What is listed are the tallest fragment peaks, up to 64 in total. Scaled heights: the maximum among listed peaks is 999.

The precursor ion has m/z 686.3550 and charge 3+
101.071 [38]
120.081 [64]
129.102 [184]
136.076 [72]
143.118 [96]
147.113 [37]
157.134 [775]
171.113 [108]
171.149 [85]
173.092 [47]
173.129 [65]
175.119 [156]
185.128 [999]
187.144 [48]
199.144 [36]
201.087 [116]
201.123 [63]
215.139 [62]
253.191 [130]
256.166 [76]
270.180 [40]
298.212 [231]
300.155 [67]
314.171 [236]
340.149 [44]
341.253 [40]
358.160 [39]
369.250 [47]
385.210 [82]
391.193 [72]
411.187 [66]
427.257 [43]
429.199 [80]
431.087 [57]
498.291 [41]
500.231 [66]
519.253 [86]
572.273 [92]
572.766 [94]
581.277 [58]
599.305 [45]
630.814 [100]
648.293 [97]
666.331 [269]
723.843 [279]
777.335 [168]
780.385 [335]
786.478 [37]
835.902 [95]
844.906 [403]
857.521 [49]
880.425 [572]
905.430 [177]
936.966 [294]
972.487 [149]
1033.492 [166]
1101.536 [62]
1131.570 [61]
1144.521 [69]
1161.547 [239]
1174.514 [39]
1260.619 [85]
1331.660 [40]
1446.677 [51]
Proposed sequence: LALAELDAVQQKEEQSER
Confidence: very high
Modified residues: none; Calculated monoisotopic mass: 2056.0437 Da; Precursor error: -0.2 ppm; Cleavages seen: 16 of 17; Organism: Mus musculus; Observed mass: 2056.043 Da; Stretches of unproven order: S16-E17
Peak annotations: {"185.13": "b2", "157.13": "a2", "880.43": "y15^2+", "844.91": "y14^2+", "780.39": "y13^2+", "936.97": "y16^2+", "723.84": "y12^2+", "666.33": "y11^2+", "1161.55": "y9", "314.17": "int LAE", "298.21": "b3", "905.43": "y7", "777.34": "y6", "1033.49": "y8", "175.12": "y1", "972.49": "y17^2+", "201.09": "int AE", "171.11": "int AV", "630.81": "y10^2+", "648.29": "y5", "143.12": "int AV-CO", "835.90": "y14-H2O^2+", "572.77": "y9-NH3^2+", "572.27": "y9-H2O^2+", "519.25": "y4", "1260.62": "y10", "385.21": "int ALAE", "429.20": "int AELD", "256.17": "int ALA", "391.19": "y3", "1144.52": "y9-NH3", "300.16": "int LDA", "581.28": "y9^2+", "1446.68": "y12", "369.25": "b4", "173.09": "int AE-CO", "340.15": "int ELD-H2O", "427.26": "int LAEL", "498.29": "b5", "1331.66": "y11", "341.25": "a4", "358.16": "int ELD", "101.07": "imm(Q)"}

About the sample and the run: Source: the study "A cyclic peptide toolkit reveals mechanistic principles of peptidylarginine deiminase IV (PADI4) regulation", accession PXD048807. The sample originates from Mus musculus. Digestion of the proteins employed trypsin. MS2 spectra: HCD, acquired on Q Exactive.